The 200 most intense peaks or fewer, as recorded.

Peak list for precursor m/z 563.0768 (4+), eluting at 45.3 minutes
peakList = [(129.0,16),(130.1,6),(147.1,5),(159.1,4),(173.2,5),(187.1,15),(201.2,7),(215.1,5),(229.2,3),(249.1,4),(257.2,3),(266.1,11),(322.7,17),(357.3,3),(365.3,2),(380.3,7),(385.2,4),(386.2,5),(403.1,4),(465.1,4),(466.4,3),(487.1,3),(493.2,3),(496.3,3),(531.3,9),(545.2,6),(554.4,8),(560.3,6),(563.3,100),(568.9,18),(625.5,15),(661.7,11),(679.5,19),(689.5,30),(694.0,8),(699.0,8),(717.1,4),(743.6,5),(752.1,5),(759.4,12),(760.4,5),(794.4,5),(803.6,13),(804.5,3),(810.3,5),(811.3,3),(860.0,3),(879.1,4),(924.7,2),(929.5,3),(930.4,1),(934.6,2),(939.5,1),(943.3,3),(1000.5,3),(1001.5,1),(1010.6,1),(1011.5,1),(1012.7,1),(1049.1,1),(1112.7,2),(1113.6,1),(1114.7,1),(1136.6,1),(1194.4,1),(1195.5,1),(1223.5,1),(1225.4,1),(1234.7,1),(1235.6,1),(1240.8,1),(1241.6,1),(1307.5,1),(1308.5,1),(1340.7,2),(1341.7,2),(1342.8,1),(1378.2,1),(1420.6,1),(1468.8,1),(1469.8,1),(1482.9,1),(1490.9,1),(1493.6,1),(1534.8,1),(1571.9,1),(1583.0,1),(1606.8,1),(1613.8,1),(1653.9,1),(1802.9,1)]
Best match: HQVQLLGRGFIAGIDLKQQK [confident]
Mods: none | Monoisotopic mass: 2248.2804 Da | Precursor mass error: -1.0 ppm | Share of listed intensity explained: 42% | Cleavages seen: 12 of 19 | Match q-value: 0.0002 | Source protein: Probable ATP-dependent RNA helicase DDX23 (Ddx23, D3Z0M9) | Observed mass: 2248.278 Da
Fragment annotation: 129.0: y1-H2O | 147.1: y1 | 249.1: b2-NH3 | 266.1: b2 | 322.7: y5 2+ | 365.3: b3 | 380.3: y6 2+ | 385.2: y3-H2O | 386.2: y3-NH3 | 403.1: y3 | 493.2: b4 | 531.3: y4 | 568.9: b10 2+ | 625.5: b11 2+ | 689.5: b13 2+ | 759.4: y6 | 760.4: y6 isotope | 794.4: b15-H2O 2+ | 803.6: b15 2+ | 860.0: b16 2+ | 879.1: y16 2+ | 929.5: y8 | 930.4: y8 isotope | 943.3: y17 2+ | 1000.5: y9 | 1001.5: y9 isotope | 1136.6: b10 | 1490.9: b14

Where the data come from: The sample material stems from Mus musculus. Proteins were digested with trypsin. Acquisition: HCD on Orbitrap Fusion. The fragment scans are low resolution (about ±0.5 m/z).